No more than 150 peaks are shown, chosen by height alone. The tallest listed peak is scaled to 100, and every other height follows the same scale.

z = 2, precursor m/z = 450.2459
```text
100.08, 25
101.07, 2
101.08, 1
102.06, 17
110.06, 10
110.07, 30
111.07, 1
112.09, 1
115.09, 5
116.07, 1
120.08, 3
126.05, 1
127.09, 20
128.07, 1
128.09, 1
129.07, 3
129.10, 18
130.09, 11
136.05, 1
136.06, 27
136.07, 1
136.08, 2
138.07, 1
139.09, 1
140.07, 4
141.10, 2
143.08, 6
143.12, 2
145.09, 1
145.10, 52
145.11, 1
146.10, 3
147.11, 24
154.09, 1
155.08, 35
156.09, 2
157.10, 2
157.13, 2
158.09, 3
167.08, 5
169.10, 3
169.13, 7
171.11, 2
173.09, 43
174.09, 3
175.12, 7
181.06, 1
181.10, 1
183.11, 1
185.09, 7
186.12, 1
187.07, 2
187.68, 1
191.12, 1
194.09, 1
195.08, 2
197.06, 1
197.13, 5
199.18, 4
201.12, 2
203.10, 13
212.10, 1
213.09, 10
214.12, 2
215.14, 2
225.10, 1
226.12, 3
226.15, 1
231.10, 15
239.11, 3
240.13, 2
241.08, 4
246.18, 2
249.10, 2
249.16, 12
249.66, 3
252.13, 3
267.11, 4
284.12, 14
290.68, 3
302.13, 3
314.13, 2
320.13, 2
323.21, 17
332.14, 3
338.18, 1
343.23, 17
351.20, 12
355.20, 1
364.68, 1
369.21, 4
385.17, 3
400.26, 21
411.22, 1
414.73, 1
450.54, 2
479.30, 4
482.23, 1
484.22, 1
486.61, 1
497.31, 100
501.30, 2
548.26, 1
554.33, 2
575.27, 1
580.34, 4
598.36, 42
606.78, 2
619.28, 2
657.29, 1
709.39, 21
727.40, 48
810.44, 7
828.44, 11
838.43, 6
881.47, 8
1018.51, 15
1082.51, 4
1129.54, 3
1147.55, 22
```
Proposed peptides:
- ATETPGPVK: 99%
Theoretical neutral mass: 898.4760 Da; Error: +1.4 ppm; Share of listed intensity explained: 64%; Cleavages seen: 8 of 8; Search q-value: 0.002; Protein: Titin isoform X1 (ttn.1, A0AC58GHJ4); Protein positions: 21802-21810; Precursor neutral mass: 898.477 Da
Explained peaks: 102.06 E immonium | 129.10 y1-H2O | 130.09 y1-NH3 | 145.10 a2 | 146.10 a2 M+1 | 147.11 y1 | 155.08 b2-H2O | 156.09 b2-H2O M+1 | 169.13 PV-CO internal | 173.09 b2 | 174.09 b2 M+1 | 197.13 PV internal | 203.10 TE-CO internal | 213.09 TE-H2O internal | 231.10 TE internal | 246.18 y2 | 249.16 y5 2+ | 249.66 y5 2+ M+1 | 252.13 PGP internal | 284.12 b3-H2O | 290.68 y6-H2O 2+ | 302.13 b3 | 314.13 TET-H2O internal | 332.14 TET internal | 343.23 y3 | 351.20 PGPV internal | 355.20 y7-H2O 2+ | 385.17 b4-H2O | 400.26 y4 | 414.73 y8 2+ | 482.23 b5-H2O | 497.31 y5 | 580.34 y6-H2O | 598.36 y6 | 709.39 y7-H2O | 727.40 y7 | 810.44 y8-H2O | 828.44 y8

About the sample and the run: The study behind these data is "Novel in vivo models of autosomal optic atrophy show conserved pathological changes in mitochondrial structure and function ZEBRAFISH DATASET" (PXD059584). Sample species: Danio rerio. Experimental condition: material: larval heads. Proteolysis was carried out with trypsin. Spectra from Q Exactive. The peak lists were processed by MaxQuant, which moves fragments of known charge to their 1+ m/z.